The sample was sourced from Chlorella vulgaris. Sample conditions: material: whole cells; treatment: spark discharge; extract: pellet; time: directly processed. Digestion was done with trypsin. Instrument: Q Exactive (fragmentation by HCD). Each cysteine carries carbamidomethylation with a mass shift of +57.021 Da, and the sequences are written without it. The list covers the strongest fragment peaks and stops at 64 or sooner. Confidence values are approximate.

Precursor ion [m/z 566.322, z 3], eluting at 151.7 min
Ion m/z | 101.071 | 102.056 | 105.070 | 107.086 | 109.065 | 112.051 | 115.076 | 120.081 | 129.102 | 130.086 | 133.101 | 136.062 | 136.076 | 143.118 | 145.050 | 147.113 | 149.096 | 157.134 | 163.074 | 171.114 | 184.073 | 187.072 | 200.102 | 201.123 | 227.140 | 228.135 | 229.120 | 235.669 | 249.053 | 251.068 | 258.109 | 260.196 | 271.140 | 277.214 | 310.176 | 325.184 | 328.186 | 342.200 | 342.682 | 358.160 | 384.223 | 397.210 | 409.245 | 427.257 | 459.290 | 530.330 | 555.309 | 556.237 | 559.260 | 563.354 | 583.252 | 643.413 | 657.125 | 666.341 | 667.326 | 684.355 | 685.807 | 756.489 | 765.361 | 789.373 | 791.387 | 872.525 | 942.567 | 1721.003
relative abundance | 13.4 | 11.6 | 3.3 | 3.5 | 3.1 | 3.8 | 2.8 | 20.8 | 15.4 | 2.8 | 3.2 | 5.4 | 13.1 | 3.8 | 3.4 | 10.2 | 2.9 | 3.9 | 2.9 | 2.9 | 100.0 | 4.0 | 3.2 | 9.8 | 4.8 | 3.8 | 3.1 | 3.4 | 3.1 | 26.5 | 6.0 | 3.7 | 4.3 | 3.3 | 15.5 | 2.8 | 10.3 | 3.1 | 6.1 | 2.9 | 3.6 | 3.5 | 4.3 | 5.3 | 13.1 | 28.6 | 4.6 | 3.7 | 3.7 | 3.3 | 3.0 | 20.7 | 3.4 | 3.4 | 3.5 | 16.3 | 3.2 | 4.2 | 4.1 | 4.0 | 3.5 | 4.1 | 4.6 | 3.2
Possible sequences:
1) (+26)-ISTVQEAADLIAAQIK - 0.85
PTMs: an acetaldehyde adduct on the N-terminus
Calculated monoisotopic mass: 1695.9407 Da
Intensity explained: 42%
Backbone bonds with an ion: 12 of 15
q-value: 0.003
From protein: Acyl carrier protein (D9Q98_006087, A0A9D4TX75)
Measured neutral mass: 1695.944 Da
Identified fragments: 101.071 immonium Q; 102.056 immonium E; 129.102 y1-18; 130.086 y1-17; 147.113 y1; 227.140 b2; 258.109 AAD internal; 260.196 y2; 271.140 AAQ internal; 310.176 b3-18; 328.186 b3; 342.200 DLI internal; 384.223 IAAQ internal; 409.245 b4-18; 427.257 b4; 459.290 y4; 530.330 y5; 555.309 b5; 643.413 y6; 666.341 b6-18; 667.326 b6-17; 684.355 b6; 756.489 y7; 942.567 y9